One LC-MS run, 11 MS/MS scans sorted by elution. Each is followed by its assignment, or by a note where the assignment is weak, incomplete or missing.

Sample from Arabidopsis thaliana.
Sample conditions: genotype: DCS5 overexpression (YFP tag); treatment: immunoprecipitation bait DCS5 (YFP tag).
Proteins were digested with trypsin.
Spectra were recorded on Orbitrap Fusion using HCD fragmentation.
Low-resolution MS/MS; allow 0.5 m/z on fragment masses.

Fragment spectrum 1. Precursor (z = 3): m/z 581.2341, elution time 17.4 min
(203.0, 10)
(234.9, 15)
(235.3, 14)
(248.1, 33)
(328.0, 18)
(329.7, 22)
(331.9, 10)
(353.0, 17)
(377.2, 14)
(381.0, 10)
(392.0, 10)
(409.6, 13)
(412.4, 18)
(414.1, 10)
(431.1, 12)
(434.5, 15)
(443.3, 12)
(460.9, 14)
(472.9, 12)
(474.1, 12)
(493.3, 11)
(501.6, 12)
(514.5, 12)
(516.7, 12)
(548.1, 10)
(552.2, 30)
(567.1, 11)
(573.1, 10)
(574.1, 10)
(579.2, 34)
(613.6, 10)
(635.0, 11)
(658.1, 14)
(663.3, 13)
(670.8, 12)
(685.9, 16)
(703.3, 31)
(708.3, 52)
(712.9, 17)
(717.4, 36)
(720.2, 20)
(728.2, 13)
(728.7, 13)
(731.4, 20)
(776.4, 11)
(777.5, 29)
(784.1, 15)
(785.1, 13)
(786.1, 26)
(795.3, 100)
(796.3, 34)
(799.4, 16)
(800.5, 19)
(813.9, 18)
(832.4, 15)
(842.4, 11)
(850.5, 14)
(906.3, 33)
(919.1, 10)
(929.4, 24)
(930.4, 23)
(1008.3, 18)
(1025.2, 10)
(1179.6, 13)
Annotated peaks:
  248.1 y2
  377.2 y3
  579.2 y5
  708.3 y6
  795.3 y7
  635.0 y11++
  813.9 y15++
  717.4 b7
  409.6 b8++
  474.1 b5 or b9++
  796.3 y7 M+1
Candidate sequences: {"N[+0.9840]GDGEKDTESESDETK": "highly likely"}
PTMs: deamidation on N1; Chemical formula: C66H104N18O37; Mass error: -0.3 ppm; Order taken from the database: G2-E5, K6-D7, S12-D13, T15-K16

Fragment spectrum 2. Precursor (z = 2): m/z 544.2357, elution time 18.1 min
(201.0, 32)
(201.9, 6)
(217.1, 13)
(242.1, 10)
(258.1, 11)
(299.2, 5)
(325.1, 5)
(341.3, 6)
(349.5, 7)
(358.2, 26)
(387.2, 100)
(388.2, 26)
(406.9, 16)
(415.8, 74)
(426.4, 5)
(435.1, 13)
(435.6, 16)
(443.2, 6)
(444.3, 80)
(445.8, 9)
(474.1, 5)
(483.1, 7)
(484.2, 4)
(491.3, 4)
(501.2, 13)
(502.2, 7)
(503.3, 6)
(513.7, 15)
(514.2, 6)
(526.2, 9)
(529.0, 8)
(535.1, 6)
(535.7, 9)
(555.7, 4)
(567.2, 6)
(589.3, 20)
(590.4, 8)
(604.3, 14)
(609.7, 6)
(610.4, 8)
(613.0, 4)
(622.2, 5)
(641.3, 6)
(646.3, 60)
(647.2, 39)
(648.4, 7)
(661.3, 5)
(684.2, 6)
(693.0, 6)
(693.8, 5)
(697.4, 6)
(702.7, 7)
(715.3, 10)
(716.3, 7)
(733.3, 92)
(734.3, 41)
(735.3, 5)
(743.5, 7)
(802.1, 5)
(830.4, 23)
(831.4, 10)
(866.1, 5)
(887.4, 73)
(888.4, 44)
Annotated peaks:
  387.2 y3
  502.2 y4
  589.3 y5
  646.3 y6
  733.3 y7
  830.4 y8
  415.8 y8++
  887.4 y9
  444.3 y9++
  201.0 b2
  258.1 b3
  715.3 y7-H2O
  358.2 y7-H2O++
  388.2 y3 M+1
  590.4 y5 M+1
  734.3 y7 M+1
  831.4 y8 M+1
  888.4 y9 M+1
Candidate sequences: {"AEGPSGSDPDR": "almost certain"}
PTMs: none; Chemical formula: C42H66N14O20; Mass error: -0.9 ppm; Order taken from the database: A1-E2, P9-R11

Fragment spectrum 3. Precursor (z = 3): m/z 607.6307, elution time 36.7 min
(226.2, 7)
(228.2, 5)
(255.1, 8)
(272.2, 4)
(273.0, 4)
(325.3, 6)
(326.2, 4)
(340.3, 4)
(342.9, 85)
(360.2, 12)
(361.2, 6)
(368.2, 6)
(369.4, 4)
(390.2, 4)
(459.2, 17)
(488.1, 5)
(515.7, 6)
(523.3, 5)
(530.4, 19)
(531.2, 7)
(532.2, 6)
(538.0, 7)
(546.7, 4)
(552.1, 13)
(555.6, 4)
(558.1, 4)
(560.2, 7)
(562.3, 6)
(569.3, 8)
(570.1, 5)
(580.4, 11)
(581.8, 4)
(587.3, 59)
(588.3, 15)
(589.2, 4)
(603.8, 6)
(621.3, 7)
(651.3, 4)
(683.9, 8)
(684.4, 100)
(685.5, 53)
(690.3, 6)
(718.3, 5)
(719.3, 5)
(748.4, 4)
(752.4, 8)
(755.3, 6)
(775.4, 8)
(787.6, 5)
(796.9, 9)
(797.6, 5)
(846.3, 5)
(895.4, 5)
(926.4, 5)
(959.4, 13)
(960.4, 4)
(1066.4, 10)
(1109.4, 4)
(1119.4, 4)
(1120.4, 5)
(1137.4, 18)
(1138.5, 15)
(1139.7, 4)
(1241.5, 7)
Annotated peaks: -
Candidate sequences: unassigned

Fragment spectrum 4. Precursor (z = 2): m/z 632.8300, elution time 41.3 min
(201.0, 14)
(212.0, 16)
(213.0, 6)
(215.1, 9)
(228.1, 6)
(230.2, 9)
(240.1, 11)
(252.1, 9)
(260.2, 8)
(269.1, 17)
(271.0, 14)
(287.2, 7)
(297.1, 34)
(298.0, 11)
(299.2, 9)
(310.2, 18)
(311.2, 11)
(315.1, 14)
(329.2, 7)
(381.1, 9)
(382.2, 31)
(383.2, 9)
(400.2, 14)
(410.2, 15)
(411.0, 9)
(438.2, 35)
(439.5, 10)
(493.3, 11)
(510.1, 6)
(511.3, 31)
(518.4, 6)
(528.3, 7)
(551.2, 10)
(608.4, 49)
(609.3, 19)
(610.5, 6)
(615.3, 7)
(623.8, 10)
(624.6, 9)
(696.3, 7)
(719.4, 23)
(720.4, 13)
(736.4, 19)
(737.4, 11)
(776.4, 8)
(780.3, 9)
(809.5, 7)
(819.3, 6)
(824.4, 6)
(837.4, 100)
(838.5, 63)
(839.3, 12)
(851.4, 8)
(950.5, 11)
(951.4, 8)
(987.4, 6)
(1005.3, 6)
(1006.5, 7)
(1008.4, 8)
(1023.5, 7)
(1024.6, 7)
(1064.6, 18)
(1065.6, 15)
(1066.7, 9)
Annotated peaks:
  310.2 y2
  381.1 y3
  438.2 y4
  551.2 y5
  608.4 y6
  736.4 y7
  837.4 y8
  950.5 y9
  1064.6 y11
  201.0 b2
  315.1 b4
  819.3 y8-H2O
  240.1 b3-H2O
  297.1 b4-H2O
  410.2 b5-H2O
  511.3 b6-H2O
  696.3 b8-H2O
  809.5 b9-H2O
  230.2 a3
  287.2 a4
  400.2 a5
  623.8 p-H2O++
  609.3 y6 M+1
  737.4 y7 M+1
  838.5 y8 M+1
  951.4 y9 M+1
Candidate sequences: {"EAGGITQGIGAYK": "almost certain"}
PTMs: none; Chemical formula: C55H89N15O19; Mass error: -0.4 ppm; Order taken from the database: E1-A2, Y12-K13

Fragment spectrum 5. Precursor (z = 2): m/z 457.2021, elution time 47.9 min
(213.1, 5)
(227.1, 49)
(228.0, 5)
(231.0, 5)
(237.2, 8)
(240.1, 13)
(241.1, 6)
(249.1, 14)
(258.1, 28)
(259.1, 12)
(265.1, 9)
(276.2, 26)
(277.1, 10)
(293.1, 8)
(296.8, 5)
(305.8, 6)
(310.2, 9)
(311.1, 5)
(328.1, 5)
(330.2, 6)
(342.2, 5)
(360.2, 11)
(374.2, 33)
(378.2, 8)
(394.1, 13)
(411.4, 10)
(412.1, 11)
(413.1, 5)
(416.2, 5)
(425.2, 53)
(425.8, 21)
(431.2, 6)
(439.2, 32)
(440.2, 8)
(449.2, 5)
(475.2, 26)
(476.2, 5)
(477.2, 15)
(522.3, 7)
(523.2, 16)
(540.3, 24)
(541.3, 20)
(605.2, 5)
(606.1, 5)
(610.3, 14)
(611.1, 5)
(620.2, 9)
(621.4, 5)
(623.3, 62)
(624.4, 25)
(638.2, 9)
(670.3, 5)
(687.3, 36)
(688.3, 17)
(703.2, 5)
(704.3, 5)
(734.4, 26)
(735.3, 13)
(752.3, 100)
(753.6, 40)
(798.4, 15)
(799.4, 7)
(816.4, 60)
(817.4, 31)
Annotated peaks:
  276.2 y2
  439.2 y3
  540.3 y4
  687.3 y5
  816.4 y6
  227.1 b2
  374.2 b3
  475.2 b4
  638.2 b5
  258.1 y2-H2O
  522.3 y4-H2O
  523.2 y4-NH3
  670.3 y5-NH3
  798.4 y6-H2O
  620.2 b5-H2O
  610.3 a5
  440.2 y3 M+1
  476.2 b4 M+1
  688.3 y5 M+1
  817.4 y6 M+1
Candidate sequences: {"PEM[+15.9949]TYEK": "almost certain"}
PTMs: oxidation on M3; Chemical formula: C39H60N8O15S; Mass error: -0.3 ppm; Order taken from the database: E6-K7

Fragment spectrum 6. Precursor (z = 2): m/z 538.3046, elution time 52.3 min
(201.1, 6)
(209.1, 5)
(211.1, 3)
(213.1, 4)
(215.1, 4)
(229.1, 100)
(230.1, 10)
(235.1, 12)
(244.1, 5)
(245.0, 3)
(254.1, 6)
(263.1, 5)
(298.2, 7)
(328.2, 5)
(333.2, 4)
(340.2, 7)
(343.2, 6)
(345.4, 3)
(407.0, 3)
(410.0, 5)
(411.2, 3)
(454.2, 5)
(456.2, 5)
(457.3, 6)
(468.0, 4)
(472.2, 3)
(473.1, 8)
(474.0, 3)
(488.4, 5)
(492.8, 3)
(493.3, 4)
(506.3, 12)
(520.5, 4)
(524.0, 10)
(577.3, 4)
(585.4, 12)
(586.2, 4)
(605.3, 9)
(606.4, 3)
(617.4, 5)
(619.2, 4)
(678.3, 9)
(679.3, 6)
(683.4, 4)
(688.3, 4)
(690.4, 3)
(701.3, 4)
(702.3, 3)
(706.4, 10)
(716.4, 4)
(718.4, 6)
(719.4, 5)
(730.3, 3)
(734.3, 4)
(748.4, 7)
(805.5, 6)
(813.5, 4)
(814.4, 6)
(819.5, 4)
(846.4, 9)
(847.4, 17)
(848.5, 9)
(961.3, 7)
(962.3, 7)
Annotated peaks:
  229.1 y2
  813.5 y7
  263.1 b2
  506.3 b4
  605.3 b5
  718.4 b6
  847.4 b7
  340.2 y3-H2O
  701.3 b6-NH3
  235.1 a2
  577.3 a5
  819.5 a7
  606.4 b5 M+1
  848.5 b7 M+1
Candidate sequences: {"VYKDVIEPL": "almost certain"}
PTMs: none; Chemical formula: C51H82N10O15; Mass error: -1.4 ppm; Order taken from the database: V1-Y2, K3-D4, P8-L9

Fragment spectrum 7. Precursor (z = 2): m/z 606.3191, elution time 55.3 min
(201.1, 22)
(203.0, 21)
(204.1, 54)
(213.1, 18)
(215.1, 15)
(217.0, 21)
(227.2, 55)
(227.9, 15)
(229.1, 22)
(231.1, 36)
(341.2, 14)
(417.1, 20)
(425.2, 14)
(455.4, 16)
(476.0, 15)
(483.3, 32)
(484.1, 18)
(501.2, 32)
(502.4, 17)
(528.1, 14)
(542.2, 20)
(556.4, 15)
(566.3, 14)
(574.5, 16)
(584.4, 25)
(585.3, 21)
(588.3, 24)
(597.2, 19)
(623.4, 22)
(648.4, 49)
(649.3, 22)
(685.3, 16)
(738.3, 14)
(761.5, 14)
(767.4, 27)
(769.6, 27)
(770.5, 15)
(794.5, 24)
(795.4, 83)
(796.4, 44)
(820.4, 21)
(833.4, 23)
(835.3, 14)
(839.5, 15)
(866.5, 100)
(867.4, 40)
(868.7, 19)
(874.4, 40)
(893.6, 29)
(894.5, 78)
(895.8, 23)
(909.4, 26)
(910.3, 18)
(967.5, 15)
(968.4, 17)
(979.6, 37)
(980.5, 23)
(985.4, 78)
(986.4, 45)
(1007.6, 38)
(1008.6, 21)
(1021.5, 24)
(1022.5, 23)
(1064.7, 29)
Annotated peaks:
  985.4 y9
  227.2 b2
  341.2 b4
  874.4 b8
  1021.5 b9
  967.5 y9-H2O
  968.4 y9-NH3
  597.2 p-H2O++
  986.4 y9 M+1
Candidate sequences: {"LIGGEKEFFAT": "less likely"}

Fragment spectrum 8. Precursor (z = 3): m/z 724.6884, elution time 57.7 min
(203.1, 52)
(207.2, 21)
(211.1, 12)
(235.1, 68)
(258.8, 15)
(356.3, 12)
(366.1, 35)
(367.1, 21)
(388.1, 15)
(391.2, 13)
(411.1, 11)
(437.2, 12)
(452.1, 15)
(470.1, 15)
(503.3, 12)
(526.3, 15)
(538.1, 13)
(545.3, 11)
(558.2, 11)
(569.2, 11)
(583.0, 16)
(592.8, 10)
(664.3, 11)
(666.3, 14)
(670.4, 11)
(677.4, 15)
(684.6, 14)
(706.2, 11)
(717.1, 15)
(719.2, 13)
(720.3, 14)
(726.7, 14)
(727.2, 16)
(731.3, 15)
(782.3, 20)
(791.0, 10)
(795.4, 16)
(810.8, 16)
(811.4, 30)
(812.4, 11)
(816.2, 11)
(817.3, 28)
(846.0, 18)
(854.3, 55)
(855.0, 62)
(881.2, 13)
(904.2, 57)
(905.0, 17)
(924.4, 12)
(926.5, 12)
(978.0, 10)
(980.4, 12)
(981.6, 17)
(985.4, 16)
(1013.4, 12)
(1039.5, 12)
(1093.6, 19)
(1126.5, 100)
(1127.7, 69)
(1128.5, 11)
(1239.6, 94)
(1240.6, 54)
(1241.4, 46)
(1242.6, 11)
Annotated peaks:
  503.3 y4
  666.3 y5
  795.4 y6
  924.4 y7
  1039.5 y8
  1126.5 y9
  1239.6 y10
  782.3 y13++
  811.4 y14++
  854.3 y15++
  904.2 y16++
  985.4 y17++
  203.1 b2
  366.1 b3
  1013.4 b18++
  1127.7 y9 M+1
  1240.6 y10 M+1
Candidate sequences: {"MAYVSGNPILSDEEYDKLK": "almost certain"}
PTMs: none; Chemical formula: C96H150N22O33S; Mass error: -1.0 ppm; Order taken from the database: M1-A2, N7-I9, D16-L18

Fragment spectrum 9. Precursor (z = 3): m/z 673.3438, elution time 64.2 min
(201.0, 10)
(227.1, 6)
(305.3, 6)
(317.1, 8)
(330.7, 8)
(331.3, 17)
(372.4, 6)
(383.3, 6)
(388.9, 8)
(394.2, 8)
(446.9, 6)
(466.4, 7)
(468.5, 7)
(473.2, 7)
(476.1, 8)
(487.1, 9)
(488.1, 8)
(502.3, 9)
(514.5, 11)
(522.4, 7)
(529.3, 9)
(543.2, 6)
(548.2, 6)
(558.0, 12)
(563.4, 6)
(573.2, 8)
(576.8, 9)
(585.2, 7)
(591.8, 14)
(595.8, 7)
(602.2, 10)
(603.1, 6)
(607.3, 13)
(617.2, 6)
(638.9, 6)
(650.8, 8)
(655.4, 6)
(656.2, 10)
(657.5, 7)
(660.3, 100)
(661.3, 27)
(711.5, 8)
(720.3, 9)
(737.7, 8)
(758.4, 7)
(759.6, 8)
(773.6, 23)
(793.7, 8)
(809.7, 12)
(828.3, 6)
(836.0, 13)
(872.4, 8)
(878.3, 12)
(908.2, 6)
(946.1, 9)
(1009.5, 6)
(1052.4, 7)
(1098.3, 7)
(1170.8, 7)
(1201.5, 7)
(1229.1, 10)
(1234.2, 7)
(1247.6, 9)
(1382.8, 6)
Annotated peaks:
  476.1 y4
  563.4 y5
  660.3 y6
  330.7 y6++
  773.6 y7
  502.3 b5
  573.2 b6
  1201.5 y11-H2O
  388.9 b4 or y3
  661.3 y6 M+1
Candidate sequences: {"TAESLAPEFNNAIPSSLTR": "highly likely"}
PTMs: none; Chemical formula: C87H140N24O31; Mass error: -1.0 ppm; Order taken from the database: T1-L5, P7-A12, S16-R19

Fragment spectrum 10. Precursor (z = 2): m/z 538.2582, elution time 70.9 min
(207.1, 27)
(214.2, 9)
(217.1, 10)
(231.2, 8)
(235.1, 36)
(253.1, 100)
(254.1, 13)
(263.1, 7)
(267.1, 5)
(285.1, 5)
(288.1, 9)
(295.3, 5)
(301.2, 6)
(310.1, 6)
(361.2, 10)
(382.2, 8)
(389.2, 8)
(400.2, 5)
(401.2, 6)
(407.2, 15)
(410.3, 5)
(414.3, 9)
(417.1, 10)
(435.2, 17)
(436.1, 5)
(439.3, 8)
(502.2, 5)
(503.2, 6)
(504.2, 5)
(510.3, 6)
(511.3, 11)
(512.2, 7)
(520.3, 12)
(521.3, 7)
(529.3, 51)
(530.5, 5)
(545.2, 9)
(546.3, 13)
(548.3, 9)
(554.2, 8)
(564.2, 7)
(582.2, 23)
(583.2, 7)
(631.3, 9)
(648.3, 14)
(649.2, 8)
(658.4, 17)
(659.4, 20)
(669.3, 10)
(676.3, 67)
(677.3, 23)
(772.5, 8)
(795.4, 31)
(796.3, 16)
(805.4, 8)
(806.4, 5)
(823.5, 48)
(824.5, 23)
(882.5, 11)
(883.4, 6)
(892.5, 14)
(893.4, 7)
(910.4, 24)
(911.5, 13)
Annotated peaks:
  253.1 y2
  400.2 y3
  414.3 b4
  676.3 b6
  823.5 b7
  910.4 b8
  235.1 y2-H2O
  382.2 y3-H2O
  511.3 b5-H2O
  658.4 b6-H2O
  659.4 b6-NH3
  805.4 b7-H2O
  892.5 b8-H2O
  214.2 a2
  648.3 a6
  795.4 a7
  882.5 a8
  677.3 b6 M+1
  824.5 b7 M+1
  911.5 b8 M+1
Candidate sequences: {"KIGDDFFSF": "almost certain"}
PTMs: none; Chemical formula: C52H70N10O15; Mass error: -0.3 ppm; Order taken from the database: K1-D4, D5-F6

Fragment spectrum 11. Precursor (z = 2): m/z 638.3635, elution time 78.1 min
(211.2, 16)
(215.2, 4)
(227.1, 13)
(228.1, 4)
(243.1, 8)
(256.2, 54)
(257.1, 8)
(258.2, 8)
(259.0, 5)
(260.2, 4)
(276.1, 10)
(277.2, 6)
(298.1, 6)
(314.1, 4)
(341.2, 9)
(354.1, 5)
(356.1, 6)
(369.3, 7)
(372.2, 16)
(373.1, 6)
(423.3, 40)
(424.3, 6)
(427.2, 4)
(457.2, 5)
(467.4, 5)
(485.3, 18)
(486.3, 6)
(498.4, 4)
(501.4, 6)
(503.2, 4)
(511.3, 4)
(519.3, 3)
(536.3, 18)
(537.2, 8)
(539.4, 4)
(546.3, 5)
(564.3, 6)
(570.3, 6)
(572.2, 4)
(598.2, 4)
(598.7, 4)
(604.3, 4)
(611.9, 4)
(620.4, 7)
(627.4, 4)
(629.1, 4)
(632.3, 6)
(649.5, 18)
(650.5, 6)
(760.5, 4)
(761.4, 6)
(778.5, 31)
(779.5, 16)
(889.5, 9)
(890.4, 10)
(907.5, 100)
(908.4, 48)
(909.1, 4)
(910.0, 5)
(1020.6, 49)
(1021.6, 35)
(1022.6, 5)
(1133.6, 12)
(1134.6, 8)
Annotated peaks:
  276.1 y2
  423.3 y3
  536.3 y4
  649.5 y5
  778.5 y6
  907.5 y7
  1020.6 y8
  1133.6 y9
  256.2 b3
  369.3 b4
  498.4 b5
  627.4 b6
  519.3 y4-NH3
  632.3 y5-NH3
  760.5 y6-H2O
  761.4 y6-NH3
  889.5 y7-H2O
  890.4 y7-NH3
  341.2 a4
  424.3 y3 M+1
  537.2 y4 M+1
  650.5 y5 M+1
  779.5 y6 M+1
  908.4 y7 M+1
  1021.6 y8 M+1
  1134.6 y9 M+1
Candidate sequences: {"AALIEELLFEK": "almost certain"}
PTMs: none; Chemical formula: C60H98N12O18; Mass error: +0.2 ppm; Order taken from the database: E10-K11